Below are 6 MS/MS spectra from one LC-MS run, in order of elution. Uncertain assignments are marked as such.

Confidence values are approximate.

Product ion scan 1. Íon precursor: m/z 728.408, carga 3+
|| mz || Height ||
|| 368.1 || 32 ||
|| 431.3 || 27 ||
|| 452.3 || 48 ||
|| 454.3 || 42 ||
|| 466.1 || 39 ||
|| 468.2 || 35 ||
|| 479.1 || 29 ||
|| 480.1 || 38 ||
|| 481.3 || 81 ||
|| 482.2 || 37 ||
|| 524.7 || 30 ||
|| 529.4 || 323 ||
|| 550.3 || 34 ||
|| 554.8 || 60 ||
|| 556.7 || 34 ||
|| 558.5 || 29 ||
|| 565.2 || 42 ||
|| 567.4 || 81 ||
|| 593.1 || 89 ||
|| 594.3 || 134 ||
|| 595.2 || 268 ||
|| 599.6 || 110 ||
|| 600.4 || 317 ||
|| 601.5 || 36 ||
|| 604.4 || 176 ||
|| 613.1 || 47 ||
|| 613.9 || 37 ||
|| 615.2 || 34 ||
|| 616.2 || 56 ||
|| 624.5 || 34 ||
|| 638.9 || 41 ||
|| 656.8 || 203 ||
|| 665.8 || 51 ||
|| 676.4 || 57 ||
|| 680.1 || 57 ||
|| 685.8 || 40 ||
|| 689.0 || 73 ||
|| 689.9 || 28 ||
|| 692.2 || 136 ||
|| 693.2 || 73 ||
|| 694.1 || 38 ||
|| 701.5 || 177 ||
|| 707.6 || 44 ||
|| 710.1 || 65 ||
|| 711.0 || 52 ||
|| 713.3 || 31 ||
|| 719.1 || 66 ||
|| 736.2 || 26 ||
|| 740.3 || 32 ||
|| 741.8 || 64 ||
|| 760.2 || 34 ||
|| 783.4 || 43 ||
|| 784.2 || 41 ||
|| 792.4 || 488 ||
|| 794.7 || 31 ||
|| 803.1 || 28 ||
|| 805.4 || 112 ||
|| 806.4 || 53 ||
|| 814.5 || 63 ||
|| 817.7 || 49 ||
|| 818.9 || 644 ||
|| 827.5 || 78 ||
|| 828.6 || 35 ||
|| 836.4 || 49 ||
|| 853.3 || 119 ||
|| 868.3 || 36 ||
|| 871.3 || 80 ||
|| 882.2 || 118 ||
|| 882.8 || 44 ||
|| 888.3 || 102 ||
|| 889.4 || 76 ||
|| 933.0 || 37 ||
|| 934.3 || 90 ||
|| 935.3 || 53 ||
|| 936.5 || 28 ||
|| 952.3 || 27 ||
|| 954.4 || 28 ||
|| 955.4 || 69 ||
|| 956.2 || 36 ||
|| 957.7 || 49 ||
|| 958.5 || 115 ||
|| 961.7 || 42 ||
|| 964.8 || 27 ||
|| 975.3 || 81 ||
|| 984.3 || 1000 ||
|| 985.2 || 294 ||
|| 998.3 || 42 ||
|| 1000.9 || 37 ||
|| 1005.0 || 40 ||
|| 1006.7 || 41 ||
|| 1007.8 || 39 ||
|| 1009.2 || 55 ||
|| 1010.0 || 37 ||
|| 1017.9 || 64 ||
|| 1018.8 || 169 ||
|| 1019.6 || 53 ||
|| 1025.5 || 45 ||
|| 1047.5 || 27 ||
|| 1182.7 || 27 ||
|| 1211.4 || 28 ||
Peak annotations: y6 600.4, y7 701.5, y8 814.5, y10 958.5, b7 740.3, b8 853.3, b10 1025.5, b16(2+) 792.4, b19(2+) 934.3, b12-H2O(2+) 604.4, b17-H2O(2+) 818.9, y5 or y11(2+) 529.4, b13(2+) or y14-H2O(2+) 656.8, y6 13C 601.5
ID: AVVNENIITATVSGITAPN[+0.9840]GIK 0.70

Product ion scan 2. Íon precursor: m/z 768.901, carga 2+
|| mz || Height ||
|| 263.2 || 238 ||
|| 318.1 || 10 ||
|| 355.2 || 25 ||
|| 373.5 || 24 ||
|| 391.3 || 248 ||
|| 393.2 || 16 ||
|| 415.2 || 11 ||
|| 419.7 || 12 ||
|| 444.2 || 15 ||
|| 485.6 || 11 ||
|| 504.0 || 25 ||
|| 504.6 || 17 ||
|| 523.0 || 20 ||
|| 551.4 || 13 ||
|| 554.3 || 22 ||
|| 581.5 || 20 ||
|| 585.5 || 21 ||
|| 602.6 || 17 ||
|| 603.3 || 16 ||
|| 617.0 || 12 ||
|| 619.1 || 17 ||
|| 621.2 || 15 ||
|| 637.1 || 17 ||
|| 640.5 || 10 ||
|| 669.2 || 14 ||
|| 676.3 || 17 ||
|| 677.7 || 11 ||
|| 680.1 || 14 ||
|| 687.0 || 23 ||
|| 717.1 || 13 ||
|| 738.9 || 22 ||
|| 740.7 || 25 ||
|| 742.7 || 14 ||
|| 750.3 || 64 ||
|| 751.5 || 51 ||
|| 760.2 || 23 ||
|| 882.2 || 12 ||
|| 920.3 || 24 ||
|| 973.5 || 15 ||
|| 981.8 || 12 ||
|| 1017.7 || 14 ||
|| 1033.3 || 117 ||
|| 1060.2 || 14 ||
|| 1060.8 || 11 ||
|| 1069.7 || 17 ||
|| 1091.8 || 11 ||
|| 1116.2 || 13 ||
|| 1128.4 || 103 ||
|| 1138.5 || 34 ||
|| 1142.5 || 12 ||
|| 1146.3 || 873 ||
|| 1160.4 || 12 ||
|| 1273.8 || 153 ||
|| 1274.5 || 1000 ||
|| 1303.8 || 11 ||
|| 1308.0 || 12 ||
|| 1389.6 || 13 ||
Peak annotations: y2 263.2, y3 391.3, y4 504.0, y10 1138.5, y13(2+) 740.7, b9 920.3, b10 1033.3, b11 1146.3, b12 1274.5, b11-H2O 1128.4
ID: GLDLGADDYLIKPF 0.70

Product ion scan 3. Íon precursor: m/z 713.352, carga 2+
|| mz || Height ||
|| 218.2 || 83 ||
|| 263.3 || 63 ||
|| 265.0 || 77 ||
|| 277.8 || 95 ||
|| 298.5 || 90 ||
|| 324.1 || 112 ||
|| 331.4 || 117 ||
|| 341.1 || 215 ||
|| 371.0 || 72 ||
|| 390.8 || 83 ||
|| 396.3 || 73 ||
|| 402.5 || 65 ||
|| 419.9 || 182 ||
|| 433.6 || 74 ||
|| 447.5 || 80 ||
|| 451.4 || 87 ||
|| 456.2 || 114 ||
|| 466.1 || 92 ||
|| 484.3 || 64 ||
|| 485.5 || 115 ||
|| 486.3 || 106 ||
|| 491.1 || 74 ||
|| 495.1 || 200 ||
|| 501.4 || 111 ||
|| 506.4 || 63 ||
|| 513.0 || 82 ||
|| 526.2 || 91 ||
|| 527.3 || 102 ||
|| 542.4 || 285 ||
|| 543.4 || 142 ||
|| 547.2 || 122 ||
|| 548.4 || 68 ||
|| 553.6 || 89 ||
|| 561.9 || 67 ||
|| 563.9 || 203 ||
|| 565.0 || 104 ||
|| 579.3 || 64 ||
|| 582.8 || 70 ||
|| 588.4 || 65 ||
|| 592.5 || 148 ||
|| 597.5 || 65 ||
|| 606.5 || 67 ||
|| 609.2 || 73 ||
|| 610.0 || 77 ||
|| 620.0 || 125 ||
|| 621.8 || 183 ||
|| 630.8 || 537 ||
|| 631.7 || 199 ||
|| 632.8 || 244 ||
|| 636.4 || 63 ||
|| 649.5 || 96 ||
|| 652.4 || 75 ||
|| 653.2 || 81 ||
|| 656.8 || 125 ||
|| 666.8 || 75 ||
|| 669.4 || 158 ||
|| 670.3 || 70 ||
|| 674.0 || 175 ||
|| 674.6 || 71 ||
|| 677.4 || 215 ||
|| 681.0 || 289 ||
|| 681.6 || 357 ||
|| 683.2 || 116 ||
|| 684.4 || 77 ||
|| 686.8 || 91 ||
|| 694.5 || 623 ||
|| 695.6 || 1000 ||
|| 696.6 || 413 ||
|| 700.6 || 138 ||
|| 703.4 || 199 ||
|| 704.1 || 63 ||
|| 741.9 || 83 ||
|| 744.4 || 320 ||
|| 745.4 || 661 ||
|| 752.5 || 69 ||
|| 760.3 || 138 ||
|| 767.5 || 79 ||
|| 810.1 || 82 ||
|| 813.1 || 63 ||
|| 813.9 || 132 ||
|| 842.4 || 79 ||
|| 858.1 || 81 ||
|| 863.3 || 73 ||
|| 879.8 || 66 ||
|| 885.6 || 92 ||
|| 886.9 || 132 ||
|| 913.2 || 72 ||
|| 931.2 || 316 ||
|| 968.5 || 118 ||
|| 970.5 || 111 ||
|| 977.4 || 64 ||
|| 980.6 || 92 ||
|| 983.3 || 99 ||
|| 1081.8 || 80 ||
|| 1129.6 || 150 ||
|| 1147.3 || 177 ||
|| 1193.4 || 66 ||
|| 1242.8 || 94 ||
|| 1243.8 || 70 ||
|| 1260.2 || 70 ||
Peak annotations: y4 495.1, y6 681.0, b6 674.0, b9 931.2, b11 1147.3, b9-H2O 913.2, parent-H2O(2+) 704.1
ID: M[+15.9949]ADQVLASVSEIF 0.25; alternatively M[+15.9949]ADQVLASVSELF 0.25
The I/L forms fit the peaks equally well.

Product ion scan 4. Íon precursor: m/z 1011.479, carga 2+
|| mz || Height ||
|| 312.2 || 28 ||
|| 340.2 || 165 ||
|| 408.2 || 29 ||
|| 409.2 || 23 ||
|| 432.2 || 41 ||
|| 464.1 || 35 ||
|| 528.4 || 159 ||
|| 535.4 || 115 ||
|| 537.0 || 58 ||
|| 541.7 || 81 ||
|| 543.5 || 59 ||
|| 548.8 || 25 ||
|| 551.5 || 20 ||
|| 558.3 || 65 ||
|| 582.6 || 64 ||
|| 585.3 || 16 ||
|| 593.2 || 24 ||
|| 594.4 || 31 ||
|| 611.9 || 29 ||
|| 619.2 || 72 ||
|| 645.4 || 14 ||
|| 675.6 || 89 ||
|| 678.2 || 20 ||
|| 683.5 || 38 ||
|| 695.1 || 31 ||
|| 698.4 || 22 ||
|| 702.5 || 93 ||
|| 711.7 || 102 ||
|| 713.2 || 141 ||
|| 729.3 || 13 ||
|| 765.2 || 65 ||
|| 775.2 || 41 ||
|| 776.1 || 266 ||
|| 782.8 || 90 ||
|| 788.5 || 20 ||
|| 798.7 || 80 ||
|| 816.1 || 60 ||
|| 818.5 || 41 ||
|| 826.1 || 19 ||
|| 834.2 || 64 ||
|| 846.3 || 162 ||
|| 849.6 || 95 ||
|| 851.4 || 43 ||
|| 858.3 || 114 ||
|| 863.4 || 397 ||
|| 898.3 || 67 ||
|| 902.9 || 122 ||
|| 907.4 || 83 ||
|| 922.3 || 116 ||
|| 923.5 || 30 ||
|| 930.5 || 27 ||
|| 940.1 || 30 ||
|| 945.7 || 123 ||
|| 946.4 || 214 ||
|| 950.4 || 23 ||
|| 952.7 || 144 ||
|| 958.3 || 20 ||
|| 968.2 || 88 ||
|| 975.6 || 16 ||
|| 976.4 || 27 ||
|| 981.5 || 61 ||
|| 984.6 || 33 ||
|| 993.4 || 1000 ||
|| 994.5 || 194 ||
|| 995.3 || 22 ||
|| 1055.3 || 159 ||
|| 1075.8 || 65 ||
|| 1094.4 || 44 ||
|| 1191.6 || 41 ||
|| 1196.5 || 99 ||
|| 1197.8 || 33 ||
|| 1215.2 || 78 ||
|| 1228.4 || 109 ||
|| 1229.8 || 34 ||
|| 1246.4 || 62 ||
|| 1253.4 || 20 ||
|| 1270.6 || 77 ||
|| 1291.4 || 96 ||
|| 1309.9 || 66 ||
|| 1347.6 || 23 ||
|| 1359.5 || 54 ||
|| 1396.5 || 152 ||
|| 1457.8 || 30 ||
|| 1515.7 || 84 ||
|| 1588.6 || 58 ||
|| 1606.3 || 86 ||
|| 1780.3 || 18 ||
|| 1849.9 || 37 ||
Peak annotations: y6 713.2, y11 1246.4, y12 1359.5, b7 776.1, b11 1196.5, b13 1396.5, y6-H2O 695.1, y11-H2O 1228.4, b12-H2O 1291.4, b15-H2O 1588.6
ID: GYDIVDIGDTFISPISM[+15.9949]Y 0.70

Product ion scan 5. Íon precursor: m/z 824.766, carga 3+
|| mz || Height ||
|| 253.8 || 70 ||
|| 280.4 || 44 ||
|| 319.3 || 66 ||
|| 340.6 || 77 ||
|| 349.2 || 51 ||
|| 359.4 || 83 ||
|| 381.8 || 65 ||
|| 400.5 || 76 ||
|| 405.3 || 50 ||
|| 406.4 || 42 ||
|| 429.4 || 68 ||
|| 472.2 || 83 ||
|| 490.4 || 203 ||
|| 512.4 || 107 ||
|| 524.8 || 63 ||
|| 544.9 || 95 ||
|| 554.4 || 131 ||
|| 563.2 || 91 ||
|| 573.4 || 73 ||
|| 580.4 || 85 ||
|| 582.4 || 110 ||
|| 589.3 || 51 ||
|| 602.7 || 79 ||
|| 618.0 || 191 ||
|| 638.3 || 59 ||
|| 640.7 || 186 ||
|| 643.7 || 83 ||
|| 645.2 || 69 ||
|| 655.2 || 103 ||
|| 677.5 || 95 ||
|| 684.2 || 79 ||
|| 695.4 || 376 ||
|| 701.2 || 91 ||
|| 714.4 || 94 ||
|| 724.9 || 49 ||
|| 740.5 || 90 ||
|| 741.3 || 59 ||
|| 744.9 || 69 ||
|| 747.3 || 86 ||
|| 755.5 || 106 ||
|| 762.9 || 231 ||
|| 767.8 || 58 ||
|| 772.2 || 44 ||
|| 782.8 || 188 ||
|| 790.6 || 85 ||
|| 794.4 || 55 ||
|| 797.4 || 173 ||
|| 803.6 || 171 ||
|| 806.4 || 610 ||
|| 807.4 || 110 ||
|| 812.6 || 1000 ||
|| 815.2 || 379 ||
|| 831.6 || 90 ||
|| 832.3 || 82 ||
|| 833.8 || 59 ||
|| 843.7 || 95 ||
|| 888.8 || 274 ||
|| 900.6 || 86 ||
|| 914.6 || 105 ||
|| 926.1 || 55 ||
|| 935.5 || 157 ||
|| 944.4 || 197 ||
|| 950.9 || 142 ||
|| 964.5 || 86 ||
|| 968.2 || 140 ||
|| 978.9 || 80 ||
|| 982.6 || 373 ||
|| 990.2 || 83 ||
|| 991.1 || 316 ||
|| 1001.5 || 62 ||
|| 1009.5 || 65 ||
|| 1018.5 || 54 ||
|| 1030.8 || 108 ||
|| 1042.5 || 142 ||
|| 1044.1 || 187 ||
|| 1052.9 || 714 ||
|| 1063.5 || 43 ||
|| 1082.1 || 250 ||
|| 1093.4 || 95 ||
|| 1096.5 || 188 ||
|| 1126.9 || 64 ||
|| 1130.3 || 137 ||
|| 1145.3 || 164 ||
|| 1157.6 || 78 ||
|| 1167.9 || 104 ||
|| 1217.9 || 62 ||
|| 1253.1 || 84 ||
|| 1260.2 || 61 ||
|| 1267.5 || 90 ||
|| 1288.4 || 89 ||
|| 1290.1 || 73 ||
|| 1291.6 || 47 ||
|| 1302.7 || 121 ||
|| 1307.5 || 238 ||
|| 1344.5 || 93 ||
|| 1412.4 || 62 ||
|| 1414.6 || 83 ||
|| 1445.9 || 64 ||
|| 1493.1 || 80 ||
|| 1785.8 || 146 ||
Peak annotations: y3 349.2, y6 638.3, y7 695.4, y19(2+) 991.1, y20(2+) 1042.5, b5 490.4, b9 944.4, b12 1267.5, b14(2+) 740.5, b16(2+) 832.3, b19(2+) 968.2, b20(2+) 1018.5, y15-H2O(2+) 755.5, y19-H2O(2+) 982.6, b5-H2O 472.2, b21-H2O(2+) 1052.9
ID: AGM[+15.9949]LTPEDIPPEIVALIGTTSSSR picked at isotope +1 0.85
Molecular formula: C106H179N27O38S
Bond coverage: 11 of 23
From protein: Deoxyguanosinetriphosphate triphosphohydrolase-like protein (dgt_1, A0A136WHH2)

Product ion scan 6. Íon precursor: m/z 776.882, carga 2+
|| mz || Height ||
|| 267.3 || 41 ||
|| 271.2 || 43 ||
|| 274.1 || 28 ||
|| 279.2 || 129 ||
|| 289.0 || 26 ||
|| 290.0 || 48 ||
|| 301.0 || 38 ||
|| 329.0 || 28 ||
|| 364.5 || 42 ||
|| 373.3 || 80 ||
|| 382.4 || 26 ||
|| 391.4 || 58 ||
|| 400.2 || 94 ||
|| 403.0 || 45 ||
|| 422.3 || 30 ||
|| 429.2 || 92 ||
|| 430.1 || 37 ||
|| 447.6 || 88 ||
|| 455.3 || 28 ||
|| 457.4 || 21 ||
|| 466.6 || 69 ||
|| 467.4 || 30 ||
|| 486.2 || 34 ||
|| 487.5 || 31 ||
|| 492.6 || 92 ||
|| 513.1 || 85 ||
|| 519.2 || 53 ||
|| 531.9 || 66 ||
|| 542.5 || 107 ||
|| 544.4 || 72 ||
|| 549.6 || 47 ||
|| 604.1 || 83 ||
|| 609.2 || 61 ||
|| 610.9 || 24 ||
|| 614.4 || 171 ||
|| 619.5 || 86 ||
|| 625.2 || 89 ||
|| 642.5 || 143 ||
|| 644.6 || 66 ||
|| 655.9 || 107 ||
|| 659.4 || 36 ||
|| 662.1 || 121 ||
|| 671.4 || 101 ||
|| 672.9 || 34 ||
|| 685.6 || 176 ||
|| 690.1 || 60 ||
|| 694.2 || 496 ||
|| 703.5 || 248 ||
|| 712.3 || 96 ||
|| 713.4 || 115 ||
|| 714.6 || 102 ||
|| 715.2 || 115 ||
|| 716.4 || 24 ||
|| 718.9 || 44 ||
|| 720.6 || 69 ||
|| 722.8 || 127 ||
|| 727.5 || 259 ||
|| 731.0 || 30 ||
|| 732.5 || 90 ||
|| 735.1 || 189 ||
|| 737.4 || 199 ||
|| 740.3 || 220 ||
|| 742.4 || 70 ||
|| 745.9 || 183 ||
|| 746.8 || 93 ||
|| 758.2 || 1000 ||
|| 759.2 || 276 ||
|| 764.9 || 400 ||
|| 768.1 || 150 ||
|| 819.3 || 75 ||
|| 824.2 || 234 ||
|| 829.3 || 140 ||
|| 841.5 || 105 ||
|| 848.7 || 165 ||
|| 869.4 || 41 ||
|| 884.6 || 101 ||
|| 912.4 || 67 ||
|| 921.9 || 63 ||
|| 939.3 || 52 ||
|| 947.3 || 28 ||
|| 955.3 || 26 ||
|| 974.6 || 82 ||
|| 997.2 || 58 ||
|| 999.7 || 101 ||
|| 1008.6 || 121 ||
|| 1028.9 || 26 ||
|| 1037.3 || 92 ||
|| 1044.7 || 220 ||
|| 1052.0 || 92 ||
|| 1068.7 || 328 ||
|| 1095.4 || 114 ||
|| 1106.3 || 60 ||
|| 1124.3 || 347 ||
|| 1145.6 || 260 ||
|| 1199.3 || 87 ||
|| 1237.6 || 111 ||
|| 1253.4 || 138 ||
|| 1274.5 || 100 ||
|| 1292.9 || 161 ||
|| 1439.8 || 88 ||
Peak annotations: y2 279.2, y9 1124.3, y10 1237.6, y12 1439.8, b4 429.2, b6 614.4, b9 1044.7, b10 1145.6, b11 1274.5, b8-NH3 841.5, parent-H2O(2+) 768.1, b4 13C 430.1
ID: IAMINAPM[+15.9949]WTELF 0.98
Molecular formula: C72H109N15O19S2
Bond coverage: 7 of 12
Cleavage: one end was not made by the enzyme

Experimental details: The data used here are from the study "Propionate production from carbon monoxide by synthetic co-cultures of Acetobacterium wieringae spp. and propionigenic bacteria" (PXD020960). Organisms in this study: Acetobacterium wieringae and Anaerotignum neopropionicum DSM 3847. Experimental condition: strain: Acetobacterium wieringae strain JM + Anaerotignum neopropionicum DSM 3847; material: cell pellet; treatment: carbon monoxide with 20 mM acetate; medium: basal medium with 1 mM formate, 0.1 g/L yeast extract, 20 mM acetate, CO/N2/CO2 (50:30:20) headspace; time: day 15; extract: SDS lysate, in-gel trypsin digest; fraction: gel slice 3. Proteins were digested with trypsin. The measurements used LTQ Orbitrap as the mass spectrometer and CID for fragmentation. Fragment masses are of low resolution, good to about 0.5 m/z.